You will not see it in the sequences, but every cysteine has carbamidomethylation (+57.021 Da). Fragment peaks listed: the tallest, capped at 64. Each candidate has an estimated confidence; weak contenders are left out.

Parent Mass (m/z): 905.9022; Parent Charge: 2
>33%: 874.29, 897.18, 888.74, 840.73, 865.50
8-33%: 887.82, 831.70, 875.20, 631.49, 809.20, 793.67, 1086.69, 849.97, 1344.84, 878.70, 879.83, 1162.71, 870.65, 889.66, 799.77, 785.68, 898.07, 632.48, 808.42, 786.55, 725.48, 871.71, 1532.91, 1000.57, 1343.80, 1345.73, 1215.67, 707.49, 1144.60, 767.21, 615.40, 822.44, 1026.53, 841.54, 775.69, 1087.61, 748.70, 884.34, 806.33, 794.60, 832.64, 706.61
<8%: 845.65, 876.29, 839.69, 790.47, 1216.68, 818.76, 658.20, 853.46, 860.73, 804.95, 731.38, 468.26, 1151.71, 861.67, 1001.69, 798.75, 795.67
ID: SKDHFGLEGDEESTM[Oxidation]L
Est. probability: 0.90
Alternatives: n/a
Modified residues: oxidation on M15; Formula: C75H115N19O31S; Calculated mass: 1809.7727 Da; Precursor error: +9.5 ppm; Intensity explained: 31%; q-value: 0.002; Source protein: Talin-1 (TLN1, Q9Y490); Protein's organism: Homo sapiens; Neutral mass: 1809.790 Da; Peptide ends: one end was not made by the enzyme; Residues whose order the peaks leave open: S1-K2, D3-H4, G6-L7, E8-D10, S13-T14, M15-L16
Marked peaks: 468.26 is b4 | 615.40 is b5 | 725.48 is y6 | 767.21 is b14²⁺ | 785.68 is b7 | 798.75 is y14²⁺ | 831.70 is b15-H2O²⁺ | 840.73 is y7 or b15²⁺ | 897.18 is parent-H2O²⁺ | 1026.53 is y9 | 1086.69 is b10 | 1087.61 is b10 M+1 | 1215.67 is b11 | 1216.68 is b11 M+1 | 1343.80 is y12 | 1344.84 is b12 | 1345.73 is b12 M+1 | 1532.91 is b14

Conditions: Species: Homo sapiens. Digestion protease: trypsin. The fragments were produced by CID. The fragment scans are low resolution (about ±0.5 m/z).